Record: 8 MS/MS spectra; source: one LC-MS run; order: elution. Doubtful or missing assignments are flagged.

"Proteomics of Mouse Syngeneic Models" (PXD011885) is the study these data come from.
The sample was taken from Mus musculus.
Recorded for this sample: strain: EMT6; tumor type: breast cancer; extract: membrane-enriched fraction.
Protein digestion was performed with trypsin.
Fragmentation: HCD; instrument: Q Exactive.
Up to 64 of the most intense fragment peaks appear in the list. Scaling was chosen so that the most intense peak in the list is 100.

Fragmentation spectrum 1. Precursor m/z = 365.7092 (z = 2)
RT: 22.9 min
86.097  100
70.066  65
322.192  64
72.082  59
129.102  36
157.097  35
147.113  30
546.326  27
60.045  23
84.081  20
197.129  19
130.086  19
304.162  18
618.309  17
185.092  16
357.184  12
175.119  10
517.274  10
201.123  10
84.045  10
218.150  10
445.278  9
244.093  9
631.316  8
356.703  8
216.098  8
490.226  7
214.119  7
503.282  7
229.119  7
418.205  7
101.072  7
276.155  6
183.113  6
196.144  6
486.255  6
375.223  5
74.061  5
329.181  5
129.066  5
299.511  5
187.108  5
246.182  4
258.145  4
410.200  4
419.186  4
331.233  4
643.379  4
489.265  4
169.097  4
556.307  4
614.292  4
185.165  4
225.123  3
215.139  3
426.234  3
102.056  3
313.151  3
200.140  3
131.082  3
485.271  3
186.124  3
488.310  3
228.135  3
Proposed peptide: SPTNLAK
Confidence in the match: near certain
Formula: C31H55N9O11
Bonds covered: 6 of 6
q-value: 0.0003
Fragment assignments:
a1+: 60.05
imm(P): 70.07
imm(T): 74.06
imm(K-NH3): 84.08
imm(L/I): 86.10
y1-H2O+: 129.10
y1-NH3+: 130.09
y1+: 147.11
a2+: 157.10
b2+: 185.09
y2-H2O+: 200.14
y2-NH3+: 201.12
internal-TN: 216.10
y2+: 218.15
internal-NL: 228.14
a3+: 258.15
internal-PTN: 313.15
y6++: 322.19
internal-TNL: 329.18
y3+: 331.23
precursor-H2O++: 356.70
internal-PTNL: 426.23
y4+: 445.28
y5+: 546.33
y6+: 643.38

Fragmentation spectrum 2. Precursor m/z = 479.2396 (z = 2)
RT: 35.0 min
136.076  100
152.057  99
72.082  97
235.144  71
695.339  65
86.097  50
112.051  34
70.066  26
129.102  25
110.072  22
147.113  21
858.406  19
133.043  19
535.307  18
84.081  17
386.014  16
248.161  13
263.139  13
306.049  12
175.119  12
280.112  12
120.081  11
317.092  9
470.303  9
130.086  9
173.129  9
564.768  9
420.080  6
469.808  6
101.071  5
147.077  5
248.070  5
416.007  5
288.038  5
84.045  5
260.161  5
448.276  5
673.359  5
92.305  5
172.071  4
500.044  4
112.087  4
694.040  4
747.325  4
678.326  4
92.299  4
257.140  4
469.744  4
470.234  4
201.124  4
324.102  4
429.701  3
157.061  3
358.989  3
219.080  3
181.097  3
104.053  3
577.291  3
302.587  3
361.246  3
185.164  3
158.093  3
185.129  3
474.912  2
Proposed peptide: VYC[+57.0215]SSITK
Confidence in the match: near certain
Formula: C41H68N10O14S
Bonds covered: 7 of 7
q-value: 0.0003
Fragment assignments:
imm(V): 72.08
imm(K-NH3): 84.08
imm(L/I): 86.10
y1-H2O+: 129.10
y1-NH3+: 130.09
imm(C(cam)): 133.04
imm(Y): 136.08
y1+: 147.11
internal-SI-CO: 173.13
internal-SI: 201.12
a2+: 235.14
internal-C[+57.0215]S: 248.07
y2+: 248.16
b2+: 263.14
internal-YC[+57.0215]: 324.10
y3+: 361.25
y7++: 429.70
y4+: 448.28
precursor-H2O++: 470.23
y5+: 535.31
y6+: 695.34
y7+: 858.41

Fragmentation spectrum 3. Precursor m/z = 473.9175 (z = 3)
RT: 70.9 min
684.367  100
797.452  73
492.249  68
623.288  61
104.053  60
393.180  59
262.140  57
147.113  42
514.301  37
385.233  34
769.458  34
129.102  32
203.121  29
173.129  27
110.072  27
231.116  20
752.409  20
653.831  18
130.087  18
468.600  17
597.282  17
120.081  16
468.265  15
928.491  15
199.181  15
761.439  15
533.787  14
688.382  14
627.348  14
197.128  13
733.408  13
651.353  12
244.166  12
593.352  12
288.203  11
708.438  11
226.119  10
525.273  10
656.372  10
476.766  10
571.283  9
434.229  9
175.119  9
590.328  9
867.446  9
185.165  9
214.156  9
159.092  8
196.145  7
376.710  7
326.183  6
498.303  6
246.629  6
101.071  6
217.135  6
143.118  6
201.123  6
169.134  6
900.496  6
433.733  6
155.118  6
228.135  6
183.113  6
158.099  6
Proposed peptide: LIRDEGLMVMDK
Confidence in the match: near certain
Formula: C60H106N16O19S2
Bonds covered: 10 of 11
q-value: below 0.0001
Fragment assignments:
imm(M): 104.05
y1-H2O+: 129.10
y1-NH3+: 130.09
y1+: 147.11
a2+: 199.18
internal-MV-CO: 203.12
internal-MV: 231.12
y4++: 246.63
y2+: 262.14
y3+: 393.18
y4+: 492.25
b4+: 498.30
y10++: 597.28
y5+: 623.29
b5+: 627.35
y11++: 653.83
a6+: 656.37
b6+: 684.37
a7+: 769.46
b7+: 797.45
a8+: 900.50
b8+: 928.49

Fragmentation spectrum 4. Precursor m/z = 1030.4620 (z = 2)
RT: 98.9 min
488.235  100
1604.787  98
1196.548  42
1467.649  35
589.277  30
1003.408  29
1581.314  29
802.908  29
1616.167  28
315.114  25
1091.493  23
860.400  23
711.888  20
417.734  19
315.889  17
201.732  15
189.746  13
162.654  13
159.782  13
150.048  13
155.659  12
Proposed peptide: C[+57.0215]TAFLDGVSEYEVTPDEK
Confidence in the match: toss-up
Fragment assignments:
b3-H2O+: 315.11
y4+: 488.24
y5+: 589.28
y9-H2O+: 1091.49
y10+: 1196.55
y13+: 1467.65

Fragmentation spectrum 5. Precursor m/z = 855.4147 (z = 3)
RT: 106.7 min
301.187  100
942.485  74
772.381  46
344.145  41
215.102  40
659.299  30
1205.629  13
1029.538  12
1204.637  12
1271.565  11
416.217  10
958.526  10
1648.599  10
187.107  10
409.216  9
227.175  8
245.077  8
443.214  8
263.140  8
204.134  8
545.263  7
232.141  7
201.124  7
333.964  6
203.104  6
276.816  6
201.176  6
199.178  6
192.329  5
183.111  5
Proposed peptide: VDEVNWSHWNQNLGIINEDPGK
Confidence in the match: very likely
Formula: C113H166N32O37
Bonds covered: 9 of 21
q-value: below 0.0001
Fragment assignments:
a2+: 187.11
internal-II-CO: 199.18
y2+: 204.13
b2+: 215.10
internal-II: 227.18
internal-DE: 245.08
y3+: 301.19
b3+: 344.15
y4+: 416.22
b4+: 443.21
y6+: 659.30
y7+: 772.38
y9+: 942.49

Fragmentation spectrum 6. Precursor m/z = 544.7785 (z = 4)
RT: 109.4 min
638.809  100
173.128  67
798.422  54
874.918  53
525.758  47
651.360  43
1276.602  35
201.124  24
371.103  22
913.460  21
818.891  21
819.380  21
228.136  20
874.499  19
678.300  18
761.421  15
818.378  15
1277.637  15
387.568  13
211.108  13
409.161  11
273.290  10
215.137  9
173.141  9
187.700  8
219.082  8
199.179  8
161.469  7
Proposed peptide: VQSLLDMLPEHDFPEHLR
Confidence in the match: very likely
Formula: C97H150N26O29S
Bonds covered: 8 of 17
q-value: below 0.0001
Fragment assignments:
internal-SL-CO: 173.13
internal-SL: 201.12
b2-NH3+: 211.11
b2+: 228.14
y8++: 525.76
y10++: 638.81
y5+: 651.36
y6+: 798.42
y13++: 818.38
y14++: 874.92
y7+: 913.46
y10+: 1276.60

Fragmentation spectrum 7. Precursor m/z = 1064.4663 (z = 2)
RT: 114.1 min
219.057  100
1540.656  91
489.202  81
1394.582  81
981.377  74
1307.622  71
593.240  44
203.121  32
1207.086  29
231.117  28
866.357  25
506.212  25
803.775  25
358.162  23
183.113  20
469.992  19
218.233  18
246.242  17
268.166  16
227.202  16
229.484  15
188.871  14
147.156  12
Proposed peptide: MVEEVFNNAIDC[+57.0215]LSDEDK
Confidence in the match: very likely
Formula: C88H138N22O35S2
Bonds covered: 7 of 17
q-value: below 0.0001
Fragment assignments:
a2+: 203.12
b2+: 231.12
internal-VEE: 358.16
b4+: 489.20
y4+: 506.21
y5+: 593.24
y7+: 866.36
y8+: 981.38
y13+: 1540.66

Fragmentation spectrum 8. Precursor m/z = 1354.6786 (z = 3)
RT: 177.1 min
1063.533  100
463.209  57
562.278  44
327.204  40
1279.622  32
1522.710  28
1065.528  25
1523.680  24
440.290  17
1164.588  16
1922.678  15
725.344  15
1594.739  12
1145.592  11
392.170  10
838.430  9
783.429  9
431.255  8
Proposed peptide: NLVLVDELDSLSPILFC[+57.0215]QIADLANEDTPQLYVAC[+57.0215]GR
Confidence in the match: very likely
Formula: C178H285N45O59S2
Bonds covered: 12 of 35
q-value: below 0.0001
Fragment assignments:
b3+: 327.20
y3+: 392.17
b4+: 440.29
y4+: 463.21
y5+: 562.28
y6+: 725.34
b7+: 783.43
y7+: 838.43
y9+: 1063.53
y10+: 1164.59
y11+: 1279.62
y13+: 1522.71